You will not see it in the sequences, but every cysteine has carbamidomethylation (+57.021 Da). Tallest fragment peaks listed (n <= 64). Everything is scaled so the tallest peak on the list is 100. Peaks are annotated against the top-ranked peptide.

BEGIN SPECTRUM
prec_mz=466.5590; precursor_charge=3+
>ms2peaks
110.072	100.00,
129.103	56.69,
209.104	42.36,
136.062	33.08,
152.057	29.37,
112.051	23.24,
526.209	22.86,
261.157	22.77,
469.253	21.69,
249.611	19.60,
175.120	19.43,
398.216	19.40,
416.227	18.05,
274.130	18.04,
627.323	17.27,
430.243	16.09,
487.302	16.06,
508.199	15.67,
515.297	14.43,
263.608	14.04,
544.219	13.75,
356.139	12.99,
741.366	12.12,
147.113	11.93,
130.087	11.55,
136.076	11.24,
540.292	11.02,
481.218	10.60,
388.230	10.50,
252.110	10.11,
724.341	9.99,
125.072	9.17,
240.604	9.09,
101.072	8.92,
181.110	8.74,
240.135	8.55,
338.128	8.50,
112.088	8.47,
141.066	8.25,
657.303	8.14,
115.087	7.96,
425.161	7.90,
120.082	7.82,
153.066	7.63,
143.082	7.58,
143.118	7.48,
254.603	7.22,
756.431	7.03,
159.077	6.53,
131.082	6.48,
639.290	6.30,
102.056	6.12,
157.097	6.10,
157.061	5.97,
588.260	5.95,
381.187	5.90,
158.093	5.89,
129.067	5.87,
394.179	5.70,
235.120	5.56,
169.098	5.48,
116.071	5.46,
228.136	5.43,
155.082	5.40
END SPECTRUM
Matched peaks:
imm H: 110.072
AA-28 internal: 115.087
y1-18: 129.103
y1-17: 130.087
y2^2: 131.082
SA-18 internal: 141.066
AA internal: 143.082
y1: 147.113
SA internal: 159.077
a2: 181.110
b2: 209.104
LN internal: 228.136
HN internal: 252.110
y2: 261.157
b5-18^2: 263.608
b3-18: 338.128
b3: 356.139
y3-17: 381.187
y3: 398.216
b4-18: 425.161
y4: 469.253
b5-18: 526.209
y5: 540.292
b5: 544.219
y6: 627.323
b6-18: 639.290
b6: 657.303
y7-17: 724.341
y7: 741.366
Ranking:
1) HAM[+15.9949]STLNSAAHNK | 99%
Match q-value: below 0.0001 | Source protein: Cullin binding protein CanA (NCU08875, V5IKW9) | Location: 1129-1141 | Protein's organism: Neurospora crassa

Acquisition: The biological source of the sample is Neurospora crassa. Proteins were cut into peptides with trypsin. Source instrument: Q Exactive.